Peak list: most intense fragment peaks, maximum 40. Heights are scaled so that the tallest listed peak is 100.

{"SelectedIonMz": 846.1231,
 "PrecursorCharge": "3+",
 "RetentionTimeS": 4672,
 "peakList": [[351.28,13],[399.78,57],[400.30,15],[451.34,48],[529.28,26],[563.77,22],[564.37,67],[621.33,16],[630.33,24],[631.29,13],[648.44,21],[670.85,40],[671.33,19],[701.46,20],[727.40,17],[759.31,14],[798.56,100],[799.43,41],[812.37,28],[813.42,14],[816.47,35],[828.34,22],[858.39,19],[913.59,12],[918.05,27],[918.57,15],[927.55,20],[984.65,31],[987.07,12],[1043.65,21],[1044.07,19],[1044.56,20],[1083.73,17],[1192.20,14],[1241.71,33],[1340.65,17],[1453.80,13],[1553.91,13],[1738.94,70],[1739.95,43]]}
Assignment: (+304.21)-QESYDQADVLVADPHLK(+304.21) (very strong)
Molecular formula: C100[13C]14H180N24[15N]4O36; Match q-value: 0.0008; Precursor neutral mass: 2535.347 Da; Stretches of unproven order: Q1-S3, Y4-D5, Q6-A7
Matched peaks: 351.28 is y(3)++, 399.78 is y(8)+++ or y(4)++, 451.34 is y(1), 563.77 is b(7)++, 564.37 is y(2), 621.33 is b(8)++ or a(3), 630.33 is y(14)+++, 648.44 is y(9)++, 670.85 is b(9)++, 701.46 is y(3), 727.40 is b(10)++, 798.56 is y(4), 799.43 is y(4) isotope, 812.37 is b(4) or b(12)++, 913.59 is y(5), 918.57 is b(14)++, 927.55 is b(5), 984.65 is y(6), 987.07 is b(15)++, 1043.65 is b(16)++ or y(16)-H2O++, 1083.73 is y(7), 1241.71 is b(8), 1340.65 is b(9), 1453.80 is b(10), 1738.94 is b(13), 1739.95 is b(13) isotope

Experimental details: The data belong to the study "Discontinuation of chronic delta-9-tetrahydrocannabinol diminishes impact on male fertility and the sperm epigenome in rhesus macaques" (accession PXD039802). Sample from Macaca mulatta. Conditions of this sample: run type: fraction series; material: seminal fluid; mixed conditions: pre-THC, moderate THC, heavy THC and post-discontinuation samples plus pooled reference. Digestion protease: trypsin. The instrument was Orbitrap Fusion. Low-resolution MS/MS; allow 0.5 m/z on fragment masses.